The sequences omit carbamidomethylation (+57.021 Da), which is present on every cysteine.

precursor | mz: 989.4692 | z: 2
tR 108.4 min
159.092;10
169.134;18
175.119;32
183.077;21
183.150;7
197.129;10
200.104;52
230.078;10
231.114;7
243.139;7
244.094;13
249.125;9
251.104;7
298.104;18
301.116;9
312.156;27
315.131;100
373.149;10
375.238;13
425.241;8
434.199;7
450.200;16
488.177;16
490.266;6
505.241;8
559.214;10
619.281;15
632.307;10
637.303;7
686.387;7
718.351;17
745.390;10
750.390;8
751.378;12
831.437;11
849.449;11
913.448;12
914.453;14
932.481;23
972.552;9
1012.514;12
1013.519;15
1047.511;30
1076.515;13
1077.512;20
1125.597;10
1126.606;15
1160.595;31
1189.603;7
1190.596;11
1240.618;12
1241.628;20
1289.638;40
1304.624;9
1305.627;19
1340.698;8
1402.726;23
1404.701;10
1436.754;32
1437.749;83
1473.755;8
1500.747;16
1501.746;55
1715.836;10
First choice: AQDYPVDLYYLM[Oxidation]DLSR
Estimated probability: 0.99
Also possible: none found
Elemental formula: C89H132N20O29S; Monoisotopic mass: 1976.9190 Da; Error: +2.5 ppm; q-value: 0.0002
Peak annotations: 175.119 -> y1+ +R, 375.238 -> y3+ +LS, 490.266 -> y4+ +D, 637.303 -> y5+ +M[Oxidation], 750.390 -> y6+ +L, 913.448 -> y7+ +Y, 1076.515 -> y8+ +Y, 1189.603 -> y9+ +L, 1304.624 -> y10+ +D, 1500.747 -> y12+ +PV, 200.104 -> b2+ +AQ, 315.131 -> b3+ +D, 619.281 -> y5-H2O+, 686.387 -> y6-CH4SO+, 849.449 -> y7-CH4SO+, 1012.514 -> y8-CH4SO+, 1125.597 -> y9-CH4SO+, 1436.754 -> y12-CH4SO+, 183.077 -> b2-NH3+, 298.104 -> b3-NH3+, 312.156 -> internal PVD, 425.241 -> internal PVDL, 1013.519 -> y8-CH4SO+ iso1, 1190.596 -> y9+ iso1

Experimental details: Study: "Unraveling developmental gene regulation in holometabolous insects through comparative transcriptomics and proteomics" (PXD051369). The sample comes from Bombyx mori. The sample: material: whole animal; time: pupa, day 3 post-pupation; stage: pupa. Protease: trypsin. These are HCD spectra acquired on Orbitrap Exploris 480.